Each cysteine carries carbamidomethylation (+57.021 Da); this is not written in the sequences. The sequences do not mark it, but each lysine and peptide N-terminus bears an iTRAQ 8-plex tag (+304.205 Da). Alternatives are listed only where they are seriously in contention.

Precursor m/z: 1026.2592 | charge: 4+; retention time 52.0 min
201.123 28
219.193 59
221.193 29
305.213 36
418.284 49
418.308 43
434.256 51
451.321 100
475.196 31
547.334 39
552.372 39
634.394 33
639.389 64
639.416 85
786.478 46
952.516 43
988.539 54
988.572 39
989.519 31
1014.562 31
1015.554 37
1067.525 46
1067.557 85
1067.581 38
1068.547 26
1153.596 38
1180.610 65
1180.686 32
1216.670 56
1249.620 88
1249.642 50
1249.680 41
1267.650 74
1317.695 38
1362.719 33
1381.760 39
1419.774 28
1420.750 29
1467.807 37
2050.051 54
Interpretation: IESGFNDLSISSSGTGFGSGSGFGMTTDIDSFSTK
Est. probability: 90%
Other contenders: none found
Elemental formula: C163[13C]14H273N43[15N]2O64S
Bonds covered: 11 of 34
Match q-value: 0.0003
Measured neutral mass: 4101.008 Da
Ions assigned:
ion	m/z
y1	451.321
y2	552.372
y3	639.389
y4	786.478
y6	988.539
y9	1317.695
b2	547.334
b6	952.516
b7	1067.525
b8	1180.610
b9	1267.650
b9-H2O	1249.642
b10-H2O	1362.719
intact tag	305.213

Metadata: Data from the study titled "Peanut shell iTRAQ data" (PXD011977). The sample originates from Arachis hypogaea. Conditions of this sample: run type: fraction series; material: shell; extract: high-pH reversed-phase peptide fraction; itraq channels: mixed treatment conditions. Proteins were cut into peptides with trypsin. The instrument was TripleTOF 5600.